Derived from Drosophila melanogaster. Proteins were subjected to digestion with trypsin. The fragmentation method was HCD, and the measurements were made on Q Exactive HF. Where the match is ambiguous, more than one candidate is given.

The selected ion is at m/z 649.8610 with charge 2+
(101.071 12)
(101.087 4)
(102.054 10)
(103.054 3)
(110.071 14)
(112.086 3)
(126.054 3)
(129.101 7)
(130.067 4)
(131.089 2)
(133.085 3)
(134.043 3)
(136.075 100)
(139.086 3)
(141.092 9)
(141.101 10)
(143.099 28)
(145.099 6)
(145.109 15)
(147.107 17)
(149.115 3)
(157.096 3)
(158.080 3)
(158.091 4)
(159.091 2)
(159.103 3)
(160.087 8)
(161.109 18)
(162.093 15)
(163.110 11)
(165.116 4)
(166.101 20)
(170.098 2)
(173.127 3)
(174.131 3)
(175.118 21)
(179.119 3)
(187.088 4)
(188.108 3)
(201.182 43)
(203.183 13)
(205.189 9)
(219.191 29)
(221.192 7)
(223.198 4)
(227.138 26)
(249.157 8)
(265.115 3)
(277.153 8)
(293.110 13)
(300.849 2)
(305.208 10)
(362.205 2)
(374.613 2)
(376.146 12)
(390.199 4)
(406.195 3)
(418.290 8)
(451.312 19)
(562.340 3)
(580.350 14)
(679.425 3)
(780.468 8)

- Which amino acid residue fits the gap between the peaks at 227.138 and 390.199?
  The distance between the peaks is 163.061, which fits the residue mass of tyrosine (Y), 163.063.

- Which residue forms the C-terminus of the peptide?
  Lysine, i.e. K.

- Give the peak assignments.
  451.312 -> y1, 580.350 -> y2, 679.425 -> y3, 780.468 -> y4, 227.138 -> b2, 390.199 -> b3, 562.340 -> y2-18, 362.205 -> a3, 406.195 -> int LYE, 102.054 -> immonium E, 136.075 -> immonium Y, 305.208 -> cleaved tag

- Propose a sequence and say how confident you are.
  [Acetyl]-ALYETVEK[iTRAQ8plex]
Estimated confidence: confident

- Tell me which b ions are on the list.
  b2 and b3.